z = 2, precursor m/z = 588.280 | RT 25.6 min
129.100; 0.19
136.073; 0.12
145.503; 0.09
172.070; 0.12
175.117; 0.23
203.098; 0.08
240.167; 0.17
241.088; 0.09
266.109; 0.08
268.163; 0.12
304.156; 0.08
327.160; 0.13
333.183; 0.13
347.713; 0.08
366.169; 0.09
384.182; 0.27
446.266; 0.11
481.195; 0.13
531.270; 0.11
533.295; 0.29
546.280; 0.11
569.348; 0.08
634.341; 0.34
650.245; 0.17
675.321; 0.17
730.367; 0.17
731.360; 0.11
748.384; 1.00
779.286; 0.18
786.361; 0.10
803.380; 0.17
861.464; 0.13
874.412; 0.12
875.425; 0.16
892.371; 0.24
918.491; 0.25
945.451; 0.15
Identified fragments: 175.117 is y1; 203.098 is a2; 304.156 is y2; 546.280 is y4; 675.321 is y5; 786.361 is y6-NH3; 803.380 is y6; 874.412 is y7; 945.451 is y8
Sequence: ETAAQELEER, probability 0.98
Molecular formula: C47H78N14O21
Calculated monoisotopic mass: 1174.5466 Da
Share of listed intensity explained: 19%
Bonds covered: 7 of 9
Measured neutral mass: 1174.545 Da

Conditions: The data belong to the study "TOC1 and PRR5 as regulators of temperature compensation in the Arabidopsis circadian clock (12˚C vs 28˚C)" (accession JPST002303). The sample was obtained from Arabidopsis thaliana. Digestion protease: trypsin. The peptide ions were fragmented by HCD; the mass spectrometer was Orbitrap Exploris 480.